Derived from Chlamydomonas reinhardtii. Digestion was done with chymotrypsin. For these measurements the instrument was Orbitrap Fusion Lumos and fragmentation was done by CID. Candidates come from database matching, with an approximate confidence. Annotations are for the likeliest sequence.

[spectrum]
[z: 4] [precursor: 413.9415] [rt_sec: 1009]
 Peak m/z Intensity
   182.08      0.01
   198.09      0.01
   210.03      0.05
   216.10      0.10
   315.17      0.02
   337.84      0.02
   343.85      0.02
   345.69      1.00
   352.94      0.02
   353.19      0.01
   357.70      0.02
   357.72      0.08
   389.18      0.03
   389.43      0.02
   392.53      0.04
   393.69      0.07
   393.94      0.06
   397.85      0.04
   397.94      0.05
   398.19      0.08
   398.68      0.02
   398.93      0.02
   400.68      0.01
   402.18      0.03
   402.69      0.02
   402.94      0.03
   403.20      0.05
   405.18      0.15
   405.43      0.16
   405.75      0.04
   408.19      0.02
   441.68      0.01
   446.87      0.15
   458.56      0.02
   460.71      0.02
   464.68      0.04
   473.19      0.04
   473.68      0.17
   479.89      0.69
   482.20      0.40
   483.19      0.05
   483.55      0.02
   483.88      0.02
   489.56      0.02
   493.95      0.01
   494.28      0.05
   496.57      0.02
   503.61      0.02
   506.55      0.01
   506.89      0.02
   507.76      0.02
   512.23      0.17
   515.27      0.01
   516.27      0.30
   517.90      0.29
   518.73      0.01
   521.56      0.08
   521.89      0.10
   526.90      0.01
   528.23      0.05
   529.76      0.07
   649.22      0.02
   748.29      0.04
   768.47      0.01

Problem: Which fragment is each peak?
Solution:
345.69  y6++
403.20  y7++
460.71  y8++
397.85  y10+++
446.87  y11+++
479.89  y12+++
517.90  y13+++
216.10  b2+
315.17  b3+
482.20  b8++
483.55  b13+++
198.09  b2-H2O+
473.19  b8-H2O++
473.68  b8-NH3++
397.94  precursor-CH4SO++++
398.19  precursor-CH4SO++++ M+1
483.88  b13+++ M+1

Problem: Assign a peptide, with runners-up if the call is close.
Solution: TNVM(ox)RDDDGRSKGW
Conf.: 99%
Could also be: nothing close

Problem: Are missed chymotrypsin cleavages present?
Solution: It has none.

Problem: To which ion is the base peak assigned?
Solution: What appears at m/z 345.69 is y6++, namely the last 6 residues (GRSKGW), charge 2+.

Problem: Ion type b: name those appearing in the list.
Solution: b2, b3, b8 and b13.

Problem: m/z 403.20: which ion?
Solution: The m/z 403.20 peak is y7++, meaning the last 7 residues (DGRSKGW), charge 2+.